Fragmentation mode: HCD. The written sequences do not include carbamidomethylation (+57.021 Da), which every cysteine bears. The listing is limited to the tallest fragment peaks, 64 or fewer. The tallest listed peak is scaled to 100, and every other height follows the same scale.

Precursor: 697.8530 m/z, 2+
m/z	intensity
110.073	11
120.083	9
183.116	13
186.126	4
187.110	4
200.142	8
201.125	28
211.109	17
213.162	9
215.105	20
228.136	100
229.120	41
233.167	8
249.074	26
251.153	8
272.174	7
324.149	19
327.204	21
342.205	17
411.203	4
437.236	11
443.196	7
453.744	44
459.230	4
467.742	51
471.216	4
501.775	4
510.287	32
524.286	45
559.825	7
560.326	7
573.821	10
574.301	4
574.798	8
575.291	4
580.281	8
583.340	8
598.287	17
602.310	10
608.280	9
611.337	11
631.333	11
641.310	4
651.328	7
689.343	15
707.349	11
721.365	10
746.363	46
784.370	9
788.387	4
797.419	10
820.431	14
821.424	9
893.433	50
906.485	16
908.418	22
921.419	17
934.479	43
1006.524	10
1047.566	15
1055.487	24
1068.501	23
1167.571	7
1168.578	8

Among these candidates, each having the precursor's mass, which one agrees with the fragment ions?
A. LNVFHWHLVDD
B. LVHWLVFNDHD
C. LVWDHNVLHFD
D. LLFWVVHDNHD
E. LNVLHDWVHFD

Candidate A: LNVFHWHLVDD. A count of matched b and y ions gives 16 for A, 3 for B, 4 for C, 3 for D and 6 for E.

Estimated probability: 99%
Fragment matches:
110.073: immonium H
120.083: immonium F
187.110: int(VD-CO)
200.142: a(2)
211.109: b(2)-NH3
213.162: int(LV)
215.105: int(VD)
228.136: b(2)
249.074: y(2)
251.153: int(HL)
324.149: int(HW)
327.204: b(3)
437.236: int(WHL)
459.230: b(7)-NH3 2+
467.742: b(7) 2+
471.216: int(FHW)
524.286: b(8) 2+
573.821: b(9) 2+
580.281: y(5)-H2O
583.340: a(5)
598.287: y(5)
608.280: int(FHWH)
611.337: b(5)
631.333: b(10) 2+
641.310: y(10) 2+
689.343: precursor-NH3 2+
784.370: y(6)
797.419: b(6)
906.485: a(7)
934.479: b(7)
1047.566: b(8)
1068.501: y(8)
1167.571: y(9)
1168.578: y(9) iso1